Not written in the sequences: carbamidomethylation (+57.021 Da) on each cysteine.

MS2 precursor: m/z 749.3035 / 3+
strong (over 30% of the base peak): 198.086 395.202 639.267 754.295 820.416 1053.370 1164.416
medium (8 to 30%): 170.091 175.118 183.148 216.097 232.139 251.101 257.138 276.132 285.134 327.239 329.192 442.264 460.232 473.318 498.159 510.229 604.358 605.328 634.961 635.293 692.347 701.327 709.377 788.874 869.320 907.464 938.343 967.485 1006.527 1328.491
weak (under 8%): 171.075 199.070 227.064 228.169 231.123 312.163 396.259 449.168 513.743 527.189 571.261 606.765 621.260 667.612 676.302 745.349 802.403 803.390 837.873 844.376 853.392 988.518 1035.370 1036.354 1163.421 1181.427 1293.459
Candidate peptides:
#1 KVVDYSQFQDS(ph)DDEDYGR (prob. 99%)
Modified residues: phosphorylation on S11; Precursor error: +1.7 ppm; Share of listed intensity explained: 60%; Residues the ladder does not order: K1-V2, Q9-S11
Peak annotations:
m/z 175.118: y_1 +R
m/z 232.139: y_2 +G
m/z 395.202: y_3 +Y
m/z 510.229: y_4 +D
m/z 639.267: y_5 +E
m/z 754.295: y_6 +D
m/z 869.320: y_7 +D
m/z 228.169: b_2 +KV
m/z 327.239: b_3 +V
m/z 442.264: b_4 +D
m/z 605.328: b_5 +Y
m/z 692.347: b_6 +S
m/z 820.416: b_7 +Q
m/z 967.485: b_8 +F
m/z 621.260: y_5-H2O
m/z 938.343: y_8-H3PO4
m/z 1053.370: y_9-H3PO4
m/z 527.189: y_9-H3PO4²⁺
m/z 1181.427: y_10-H3PO4
m/z 1328.491: y_11-H3PO4
m/z 802.403: b_7-H2O
m/z 803.390: b_7-NH3
m/z 198.086: int SQ-H2O
m/z 216.097: int SQ
m/z 251.101: int YS
m/z 276.132: int QF

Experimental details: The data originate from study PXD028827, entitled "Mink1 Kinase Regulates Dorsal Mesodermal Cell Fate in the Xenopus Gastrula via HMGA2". The sample under study is from Xenopus tropicalis. Experimental condition: material: whole embryo lysate, soluble fraction; genotype: mink1 crispant; treatment: Cas9 with mink1 sgRNA injection; time: stage 12. Recorded on LTQ Orbitrap Elite.